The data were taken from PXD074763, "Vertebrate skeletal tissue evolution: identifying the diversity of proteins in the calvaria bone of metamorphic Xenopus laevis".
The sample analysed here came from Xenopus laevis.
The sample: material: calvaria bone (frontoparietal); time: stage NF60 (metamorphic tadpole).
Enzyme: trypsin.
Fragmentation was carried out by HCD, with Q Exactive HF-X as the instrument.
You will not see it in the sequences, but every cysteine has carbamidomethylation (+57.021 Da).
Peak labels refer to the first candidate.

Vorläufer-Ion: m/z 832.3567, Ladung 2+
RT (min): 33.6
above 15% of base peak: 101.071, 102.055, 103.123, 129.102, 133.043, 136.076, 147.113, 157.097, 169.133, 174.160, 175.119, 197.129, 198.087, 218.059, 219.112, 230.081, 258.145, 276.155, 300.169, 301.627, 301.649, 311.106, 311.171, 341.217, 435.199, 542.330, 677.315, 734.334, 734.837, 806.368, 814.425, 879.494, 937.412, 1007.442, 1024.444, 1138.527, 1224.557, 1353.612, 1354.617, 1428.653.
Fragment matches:
  147.11 y(1) +K
  276.16 y(2) +E
  806.37 y(7)
  937.41 y(8) +M
  1024.44 y(9) +S
  1224.56 y(11) +SL
  1353.61 y(12) +E
  311.11 b(2) +YM[Oxidation]
  129.10 y(1)-H2O
  258.15 y(2)-H2O
  102.06 E immonium
  136.08 Y immonium
  1354.62 y(12) iso1
Ranked matches:
1. YM[Oxidation]ESLSMENMGVEK 99%
Modifications: oxidation on M2 | Chemical formula: C68H110N16O26S3 | Error: +3.0 ppm | Share of listed intensity explained: 36% | Backbone bonds with an ion: 7 of 13 | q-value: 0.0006 | Observed mass: 1662.699 Da